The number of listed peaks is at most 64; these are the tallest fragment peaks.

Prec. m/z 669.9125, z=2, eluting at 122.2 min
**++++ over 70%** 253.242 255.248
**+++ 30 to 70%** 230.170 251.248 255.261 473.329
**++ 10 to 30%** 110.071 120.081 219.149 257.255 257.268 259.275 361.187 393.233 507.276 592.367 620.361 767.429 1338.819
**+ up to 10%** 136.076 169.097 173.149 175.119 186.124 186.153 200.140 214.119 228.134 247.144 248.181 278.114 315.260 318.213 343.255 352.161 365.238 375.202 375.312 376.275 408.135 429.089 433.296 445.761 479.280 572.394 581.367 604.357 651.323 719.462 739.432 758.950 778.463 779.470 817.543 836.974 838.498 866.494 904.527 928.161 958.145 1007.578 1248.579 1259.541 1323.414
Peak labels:
mz,ion
376.275,y1
473.329,y2
572.394,y3
719.462,y4
393.233,b1
507.276,b2
620.361,b3
767.429,b4
866.494,b5
365.238,a1
479.280,a2
592.367,a3
739.432,a4
838.498,a5
1338.819,precursor
375.202,int NIF
120.081,F immonium
136.076,Y immonium
230.170,tag ion
Best hit: [TMT6plex]-YNIFVPK[TMT6plex]
Estimated confidence: 0.99
Elemental formula: C60[13C]8H105N11[15N]2O14; Theoretical neutral mass: 1337.8113 Da; Mass error: -0.6 ppm; Intensity explained: 35%; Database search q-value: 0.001; Order not fixed by the main ion series: none

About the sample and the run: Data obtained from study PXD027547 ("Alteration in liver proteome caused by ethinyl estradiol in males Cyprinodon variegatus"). The specimen is from Cyprinodon variegatus. Protease: trypsin. The mass spectrometer was LTQ Orbitrap Elite.